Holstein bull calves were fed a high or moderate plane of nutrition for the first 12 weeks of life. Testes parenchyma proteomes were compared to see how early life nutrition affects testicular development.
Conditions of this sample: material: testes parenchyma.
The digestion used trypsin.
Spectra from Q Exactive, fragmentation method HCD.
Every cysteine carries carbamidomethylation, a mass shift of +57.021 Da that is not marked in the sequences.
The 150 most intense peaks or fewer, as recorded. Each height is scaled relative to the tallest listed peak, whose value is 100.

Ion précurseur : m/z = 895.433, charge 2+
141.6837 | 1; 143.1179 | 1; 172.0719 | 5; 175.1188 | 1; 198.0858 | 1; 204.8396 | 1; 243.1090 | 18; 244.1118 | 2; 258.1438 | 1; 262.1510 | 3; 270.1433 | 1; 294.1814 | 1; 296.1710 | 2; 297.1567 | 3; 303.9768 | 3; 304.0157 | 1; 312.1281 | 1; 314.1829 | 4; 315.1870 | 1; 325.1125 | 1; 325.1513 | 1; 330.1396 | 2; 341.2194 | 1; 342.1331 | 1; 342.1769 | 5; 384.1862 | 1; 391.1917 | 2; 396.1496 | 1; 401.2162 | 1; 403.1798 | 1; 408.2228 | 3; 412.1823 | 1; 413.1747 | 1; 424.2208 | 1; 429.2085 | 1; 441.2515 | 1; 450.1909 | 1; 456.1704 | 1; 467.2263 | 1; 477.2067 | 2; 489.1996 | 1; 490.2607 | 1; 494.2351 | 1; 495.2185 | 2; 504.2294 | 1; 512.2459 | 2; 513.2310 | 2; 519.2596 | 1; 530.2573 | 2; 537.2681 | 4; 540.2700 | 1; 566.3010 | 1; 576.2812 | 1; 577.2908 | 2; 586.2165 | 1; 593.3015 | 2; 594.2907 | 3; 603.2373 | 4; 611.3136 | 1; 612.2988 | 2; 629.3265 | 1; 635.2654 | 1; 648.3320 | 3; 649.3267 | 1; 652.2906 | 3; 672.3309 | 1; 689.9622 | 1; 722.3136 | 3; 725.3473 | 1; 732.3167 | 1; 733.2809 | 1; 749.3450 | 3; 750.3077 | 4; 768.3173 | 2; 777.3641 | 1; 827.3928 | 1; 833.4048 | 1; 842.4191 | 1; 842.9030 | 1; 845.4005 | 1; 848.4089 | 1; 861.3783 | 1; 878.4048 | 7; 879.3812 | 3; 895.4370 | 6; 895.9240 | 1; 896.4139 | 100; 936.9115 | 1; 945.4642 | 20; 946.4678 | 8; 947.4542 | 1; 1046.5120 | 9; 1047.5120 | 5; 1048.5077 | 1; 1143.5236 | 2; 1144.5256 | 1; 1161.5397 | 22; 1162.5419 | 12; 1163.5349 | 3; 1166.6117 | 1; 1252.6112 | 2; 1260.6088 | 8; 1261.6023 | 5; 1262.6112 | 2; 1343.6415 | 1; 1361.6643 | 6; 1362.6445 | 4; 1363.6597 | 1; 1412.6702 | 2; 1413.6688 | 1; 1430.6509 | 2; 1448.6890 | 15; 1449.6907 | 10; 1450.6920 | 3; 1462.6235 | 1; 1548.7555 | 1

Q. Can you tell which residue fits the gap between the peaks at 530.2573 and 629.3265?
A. The spacing of 99.0692 matches valine (V), whose residue mass is 99.0684.

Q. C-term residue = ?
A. Arginine (R).

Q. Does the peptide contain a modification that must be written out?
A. No, none to report.

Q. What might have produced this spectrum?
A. GNAVSTVDTPAEASVESR (0.99)

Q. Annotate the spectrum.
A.
172.0719 → b_2
175.1188 → y_1
243.1090 → b_3
244.1118 → b_3 iso1
258.1438 → int. AVS
262.1510 → y_2
270.1433 → int. TPA
314.1829 → a_4
315.1870 → a_4 iso1
325.1513 → b_4-NH3
342.1769 → b_4
391.1917 → y_3
401.2162 → a_5
403.1798 → int. STVD
412.1823 → b_5-NH3
429.2085 → b_5
490.2607 → y_4
512.2459 → b_6-H2O
513.2310 → b_6-NH3
530.2573 → b_6
577.2908 → y_5
611.3136 → b_7-H2O
612.2988 → b_7-NH3
629.3265 → b_7
648.3320 → y_6
672.3309 → y_13-H2O++
827.3928 → b_9-H2O
845.4005 → b_9
848.4089 → y_8
895.4370 → precursor++
945.4642 → y_9
946.4678 → y_9 iso1
1046.5120 → y_10
1047.5120 → y_10 iso1
1048.5077 → y_10 iso2
1143.5236 → y_11-H2O
1144.5256 → y_11-H2O iso1
1161.5397 → y_11
1162.5419 → y_11 iso1
1260.6088 → y_12
1261.6023 → y_12 iso1
1262.6112 → y_12 iso2
1343.6415 → y_13-H2O
1361.6643 → y_13
1448.6890 → y_14
1449.6907 → y_14 iso1
1450.6920 → y_14 iso2